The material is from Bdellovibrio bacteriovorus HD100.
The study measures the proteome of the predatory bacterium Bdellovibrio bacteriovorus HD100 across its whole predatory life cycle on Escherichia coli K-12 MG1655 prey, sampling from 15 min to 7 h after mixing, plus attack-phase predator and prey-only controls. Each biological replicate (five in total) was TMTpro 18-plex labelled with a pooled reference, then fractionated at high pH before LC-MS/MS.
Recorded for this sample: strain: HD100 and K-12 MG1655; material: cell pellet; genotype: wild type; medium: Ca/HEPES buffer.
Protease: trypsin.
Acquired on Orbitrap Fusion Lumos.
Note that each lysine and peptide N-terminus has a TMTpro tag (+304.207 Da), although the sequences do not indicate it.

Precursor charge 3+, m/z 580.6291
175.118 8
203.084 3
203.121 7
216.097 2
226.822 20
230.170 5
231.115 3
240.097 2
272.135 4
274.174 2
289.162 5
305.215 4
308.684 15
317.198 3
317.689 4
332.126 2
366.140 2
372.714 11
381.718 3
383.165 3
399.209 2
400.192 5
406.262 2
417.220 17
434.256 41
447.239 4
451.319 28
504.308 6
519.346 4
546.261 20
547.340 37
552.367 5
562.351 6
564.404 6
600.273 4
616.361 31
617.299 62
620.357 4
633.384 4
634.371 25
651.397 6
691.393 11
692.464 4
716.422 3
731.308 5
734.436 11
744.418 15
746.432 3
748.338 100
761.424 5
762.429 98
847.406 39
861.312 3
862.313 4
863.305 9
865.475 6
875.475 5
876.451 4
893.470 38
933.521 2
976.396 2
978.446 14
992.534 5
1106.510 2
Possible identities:
  ELSQMVMAEQNR [0.99]
Elemental formula: C65[13C]7H123N19[15N]2O24S2; Error: -0.7 ppm; Measured neutral mass: 1738.865 Da; Stretches of unproven order: none
Fragment assignments: {"y1+": 175.118, "MA internal": 203.084, "MV-CO internal": 203.121, "SQ internal": 216.097, "MV internal": 231.115, "y2-NH3+": 272.135, "y2+": 289.162, "tag ion": 305.215, "MAE internal": 332.126, "y3-H2O+": 399.209, "y3-NH3+": 400.192, "a1+": 406.262, "y3+": 417.220, "b1+": 434.256, "a2+": 519.346, "y4+": 546.261, "b2+": 547.340, "y5-NH3+": 600.273, "b3-H2O+": 616.361, "y5+": 617.299, "b3+": 634.371, "y6-NH3+": 731.308, "a4+": 734.436, "b4-H2O+": 744.418, "y6+": 748.338, "b4+": 762.429, "y7+": 847.406, "a5+": 865.475, "b5-NH3+": 876.451, "b5+": 893.470, "y8+": 978.446, "b6+": 992.534, "y9+": 1106.510}